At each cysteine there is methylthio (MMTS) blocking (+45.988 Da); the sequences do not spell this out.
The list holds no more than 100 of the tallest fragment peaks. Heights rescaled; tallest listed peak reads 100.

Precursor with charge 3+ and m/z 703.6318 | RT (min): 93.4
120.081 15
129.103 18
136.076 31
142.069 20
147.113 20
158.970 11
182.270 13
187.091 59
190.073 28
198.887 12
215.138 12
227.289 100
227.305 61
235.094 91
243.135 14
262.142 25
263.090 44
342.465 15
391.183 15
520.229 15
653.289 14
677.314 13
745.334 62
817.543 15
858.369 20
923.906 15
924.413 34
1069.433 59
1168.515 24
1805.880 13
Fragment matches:
147.113: y1 +K
262.142: y2 +D
391.183: y3 +E
520.229: y4 +E
1069.433: y9
1168.515: y10 +V
653.289: y11²⁺ +H
745.334: y13²⁺ +PS
923.906: y16²⁺ +LED
263.090: b2 +MM
129.103: y1-H2O
187.091: y3-H2O²⁺
858.369: y15-H2O²⁺
235.094: a2
215.138: LE-CO internal
243.135: LE internal
924.413: y16²⁺ 13C
Best hit: MMLEDPSHVGMVCLEEDK (confident)
Precursor error: -1.0 ppm
Matched intensity: 61%

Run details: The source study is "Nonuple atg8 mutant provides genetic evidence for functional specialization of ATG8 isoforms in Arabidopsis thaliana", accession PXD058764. The biological material was derived from Arabidopsis thaliana. The sample: strain: Col-0; material: seedlings, 7-day-old; extract: streptavidin pull-down of biotinylated proteins, on-bead trypsin digest. The proteins had been digested by trypsin. Tandem mass spectra were obtained on Orbitrap Exploris 480 by means of HCD fragmentation.